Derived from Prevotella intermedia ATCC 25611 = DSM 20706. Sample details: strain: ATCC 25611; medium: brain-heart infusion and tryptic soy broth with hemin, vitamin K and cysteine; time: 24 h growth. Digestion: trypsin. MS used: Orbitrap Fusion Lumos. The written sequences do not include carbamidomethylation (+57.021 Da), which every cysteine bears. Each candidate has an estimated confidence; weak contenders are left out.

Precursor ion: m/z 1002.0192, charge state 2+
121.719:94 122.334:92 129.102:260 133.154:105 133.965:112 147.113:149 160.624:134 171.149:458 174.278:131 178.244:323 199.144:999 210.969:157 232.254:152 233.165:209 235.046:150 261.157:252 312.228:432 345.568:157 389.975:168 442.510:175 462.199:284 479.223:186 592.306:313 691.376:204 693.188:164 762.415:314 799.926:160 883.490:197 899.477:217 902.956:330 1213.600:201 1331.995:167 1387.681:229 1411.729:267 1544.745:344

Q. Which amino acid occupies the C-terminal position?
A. The residue is lysine (K).

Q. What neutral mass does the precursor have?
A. Result 2002.024 Da; calc: (m/z − 1.00728) × 2.

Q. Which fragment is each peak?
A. b_2 199.144, a_2 171.149, b_3 312.228, y_14 1544.745, y_16 2+ 902.956, y_6 762.415, y_4 592.306, y_3-NH3 462.199, b_14 1411.729, y_1-H2O 129.102, y_2 261.157, y_7 899.477, y_5 691.376, y_3 479.223, y_1 147.113

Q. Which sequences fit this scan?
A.
1) VVLFGTNATSNHAVIW[+31.9898]NK: good

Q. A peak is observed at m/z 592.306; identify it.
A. Peak m/z 592.306 -> y_4: the last 4 residues (IWNK), charge 1+.

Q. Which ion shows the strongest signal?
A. m/z 199.144 = b_2; the first 2 residues (VV), charge 1+.